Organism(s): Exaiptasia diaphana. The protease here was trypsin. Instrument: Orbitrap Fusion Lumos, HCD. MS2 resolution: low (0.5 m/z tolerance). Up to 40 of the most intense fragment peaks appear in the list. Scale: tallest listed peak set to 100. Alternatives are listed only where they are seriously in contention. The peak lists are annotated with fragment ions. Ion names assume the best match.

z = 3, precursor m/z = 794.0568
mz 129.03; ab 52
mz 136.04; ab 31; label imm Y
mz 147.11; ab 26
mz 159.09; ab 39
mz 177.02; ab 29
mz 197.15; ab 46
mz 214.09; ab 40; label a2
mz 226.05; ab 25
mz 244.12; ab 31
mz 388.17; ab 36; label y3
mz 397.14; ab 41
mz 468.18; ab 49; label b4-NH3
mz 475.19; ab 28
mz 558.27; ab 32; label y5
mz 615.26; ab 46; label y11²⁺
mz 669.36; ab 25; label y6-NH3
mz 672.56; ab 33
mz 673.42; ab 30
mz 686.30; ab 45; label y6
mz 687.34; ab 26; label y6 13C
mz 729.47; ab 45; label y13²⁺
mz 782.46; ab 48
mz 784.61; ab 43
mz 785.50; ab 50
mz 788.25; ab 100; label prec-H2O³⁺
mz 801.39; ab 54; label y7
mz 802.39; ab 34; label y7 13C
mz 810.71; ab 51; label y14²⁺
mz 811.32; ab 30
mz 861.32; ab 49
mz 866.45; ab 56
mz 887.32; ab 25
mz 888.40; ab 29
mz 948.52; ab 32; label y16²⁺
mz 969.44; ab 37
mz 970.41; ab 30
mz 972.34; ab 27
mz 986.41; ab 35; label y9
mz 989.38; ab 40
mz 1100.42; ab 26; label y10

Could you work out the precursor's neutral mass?
Neutral mass: 2379.149 Da; formula: (m/z − 1.00728) × 3.

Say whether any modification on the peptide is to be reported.
Nope.

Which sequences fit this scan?
QLENFQYIDENGKDQGINVR (confident)

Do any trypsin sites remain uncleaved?
Yes; the enzyme missed 1, after K13.

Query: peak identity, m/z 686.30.
mz=686.30; ion=y6; description=the last 6 residues (QGINVR), charge 1+

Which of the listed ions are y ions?
y3, y5, y6, y7, y9, y10, y11, y13, y14 and y16.

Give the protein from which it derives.
ENTH domain-containing protein (A0A913Y584), residues 107 to 126.